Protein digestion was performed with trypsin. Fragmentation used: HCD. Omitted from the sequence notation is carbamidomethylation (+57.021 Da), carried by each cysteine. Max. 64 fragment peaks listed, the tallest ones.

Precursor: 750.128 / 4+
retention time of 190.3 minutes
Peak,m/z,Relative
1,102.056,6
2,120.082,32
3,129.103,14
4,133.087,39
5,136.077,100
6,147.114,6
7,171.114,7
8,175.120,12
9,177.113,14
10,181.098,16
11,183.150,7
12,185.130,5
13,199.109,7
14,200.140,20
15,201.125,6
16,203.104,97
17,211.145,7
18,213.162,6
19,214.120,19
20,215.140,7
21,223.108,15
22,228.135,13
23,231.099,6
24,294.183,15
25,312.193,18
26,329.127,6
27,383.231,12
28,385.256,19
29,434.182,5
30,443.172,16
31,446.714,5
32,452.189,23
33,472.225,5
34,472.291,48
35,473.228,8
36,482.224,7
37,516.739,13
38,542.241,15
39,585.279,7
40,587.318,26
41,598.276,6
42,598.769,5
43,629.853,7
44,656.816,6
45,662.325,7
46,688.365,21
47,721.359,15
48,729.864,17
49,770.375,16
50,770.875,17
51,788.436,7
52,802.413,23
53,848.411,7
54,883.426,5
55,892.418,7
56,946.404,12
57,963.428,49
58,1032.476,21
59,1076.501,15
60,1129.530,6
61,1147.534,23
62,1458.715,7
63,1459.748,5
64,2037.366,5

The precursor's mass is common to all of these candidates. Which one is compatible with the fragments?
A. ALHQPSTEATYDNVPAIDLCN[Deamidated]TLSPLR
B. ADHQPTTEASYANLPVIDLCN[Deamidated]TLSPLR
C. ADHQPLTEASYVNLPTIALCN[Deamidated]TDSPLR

C. Matched b and y ions per candidate: 5 for A, 5 for B and 17 for C.

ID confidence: 0.99
Identified fragments: 175.120 y1 | 385.256 y3 | 472.291 y4 | 587.318 y5 | 688.365 y6 | 963.428 y8 | 1076.501 y9 | 1147.534 y10 | 1458.715 y13 | 729.864 y13²⁺ | 452.189 b4 | 662.325 b6 | 892.418 b8 | 446.714 b8²⁺ | 482.224 b9²⁺ | 656.816 b12²⁺ | 770.375 b14²⁺ | 228.135 y4-NH3²⁺ | 946.404 y8-NH3 | 1129.530 y10-H2O | 721.359 y13-NH3²⁺ | 434.182 b4-H2O | 473.228 b9-H2O²⁺ | 1032.476 b10-H2O | 516.739 b10-H2O²⁺ | 598.276 b11-H2O²⁺ | 598.769 b11-NH3²⁺ | 171.114 internal PT-CO | 181.098 internal PT-H2O | 183.150 internal PL-CO | 185.130 internal IA | 199.109 internal PT | 203.104 internal TE-CO | 211.145 internal PL | 214.120 internal VN | 215.140 internal LT | 231.099 internal TE | 294.183 internal PLT-H2O | 312.193 internal PLT | 383.231 internal PTIA | 102.056 immonium E | 136.077 immonium Y | 770.875 b14²⁺ 13C